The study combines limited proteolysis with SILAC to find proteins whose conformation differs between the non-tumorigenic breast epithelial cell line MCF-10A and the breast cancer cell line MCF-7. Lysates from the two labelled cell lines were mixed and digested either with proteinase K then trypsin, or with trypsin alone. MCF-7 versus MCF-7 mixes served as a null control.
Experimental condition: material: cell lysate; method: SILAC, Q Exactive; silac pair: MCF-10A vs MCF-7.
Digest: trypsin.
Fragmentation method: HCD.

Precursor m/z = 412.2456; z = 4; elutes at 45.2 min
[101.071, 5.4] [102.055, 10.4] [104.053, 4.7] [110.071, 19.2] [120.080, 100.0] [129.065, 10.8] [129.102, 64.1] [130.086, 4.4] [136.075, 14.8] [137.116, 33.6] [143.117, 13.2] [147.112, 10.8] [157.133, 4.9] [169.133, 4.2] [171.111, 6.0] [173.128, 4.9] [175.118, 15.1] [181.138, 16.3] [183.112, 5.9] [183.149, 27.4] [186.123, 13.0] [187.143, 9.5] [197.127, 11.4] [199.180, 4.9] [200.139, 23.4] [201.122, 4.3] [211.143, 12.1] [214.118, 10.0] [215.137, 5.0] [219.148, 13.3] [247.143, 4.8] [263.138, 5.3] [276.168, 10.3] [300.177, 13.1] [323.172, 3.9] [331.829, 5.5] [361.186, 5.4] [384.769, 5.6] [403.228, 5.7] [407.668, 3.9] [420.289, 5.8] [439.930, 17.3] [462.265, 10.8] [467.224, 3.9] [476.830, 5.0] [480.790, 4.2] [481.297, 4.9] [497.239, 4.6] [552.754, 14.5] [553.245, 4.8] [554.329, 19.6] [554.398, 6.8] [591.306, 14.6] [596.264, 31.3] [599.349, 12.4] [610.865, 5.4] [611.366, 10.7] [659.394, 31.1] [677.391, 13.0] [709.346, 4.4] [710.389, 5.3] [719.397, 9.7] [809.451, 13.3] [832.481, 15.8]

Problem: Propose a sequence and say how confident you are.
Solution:
* TNLPIFKLKESTVR, 95%

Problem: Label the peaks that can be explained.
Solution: 102.06 [imm E]; 120.08 [imm F]; 175.12 [y1]; 439.93 [y11(3+)]; 462.27 [y4]; 480.79 [y8(2+)]; 554.33 [y9(2+)]; 591.31 [y5]; 610.87 [y10(2+)]; 659.39 [y11(2+)]; 719.40 [y6]; 832.48 [y7]

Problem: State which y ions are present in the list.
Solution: y1, y4, y5, y6, y7, y8, y9, y10 and y11.